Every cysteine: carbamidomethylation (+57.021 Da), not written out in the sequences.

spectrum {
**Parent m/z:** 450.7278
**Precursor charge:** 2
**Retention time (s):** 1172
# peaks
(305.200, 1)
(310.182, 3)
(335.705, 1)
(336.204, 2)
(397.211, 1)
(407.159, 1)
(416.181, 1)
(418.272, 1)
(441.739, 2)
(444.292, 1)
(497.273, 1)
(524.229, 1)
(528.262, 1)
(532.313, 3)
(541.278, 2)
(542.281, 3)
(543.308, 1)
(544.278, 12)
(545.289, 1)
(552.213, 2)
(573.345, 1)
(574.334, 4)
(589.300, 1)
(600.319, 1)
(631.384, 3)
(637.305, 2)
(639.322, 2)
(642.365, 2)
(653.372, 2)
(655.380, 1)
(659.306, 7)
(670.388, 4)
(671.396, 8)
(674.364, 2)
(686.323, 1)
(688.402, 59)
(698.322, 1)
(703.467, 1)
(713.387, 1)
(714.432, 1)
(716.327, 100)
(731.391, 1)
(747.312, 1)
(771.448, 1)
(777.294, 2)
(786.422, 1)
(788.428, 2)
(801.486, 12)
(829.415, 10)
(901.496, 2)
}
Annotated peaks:
m/z 310.18: y2+
m/z 397.21: y3+
m/z 544.28: y4+
m/z 659.31: y5+
m/z 716.33: y6+
m/z 829.42: y7+
m/z 698.32: y6-H2O+
m/z 407.16: internal GDFS
Best candidate: ALGDFSYK, 99%
PTMs: none
Bonds covered: 6 of 7
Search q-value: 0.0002
Observed mass: 899.441 Da

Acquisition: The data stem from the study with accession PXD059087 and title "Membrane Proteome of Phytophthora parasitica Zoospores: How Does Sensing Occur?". The biological source of the sample is Phytophthora nicotianae. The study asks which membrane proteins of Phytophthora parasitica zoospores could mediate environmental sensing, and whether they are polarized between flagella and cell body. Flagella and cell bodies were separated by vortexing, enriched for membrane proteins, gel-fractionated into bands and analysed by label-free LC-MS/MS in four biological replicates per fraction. The sample: material: zoospore flagella membrane fraction; time: zoospore stage; medium: V8 liquid medium, then 2% water agar for 7 days, zoospores released in water; extract: membrane-enriched (Mem-PER), SDS-PAGE gel band in-gel tryptic digest. Protease for the digest: trypsin. The instrument used was timsTOF Pro.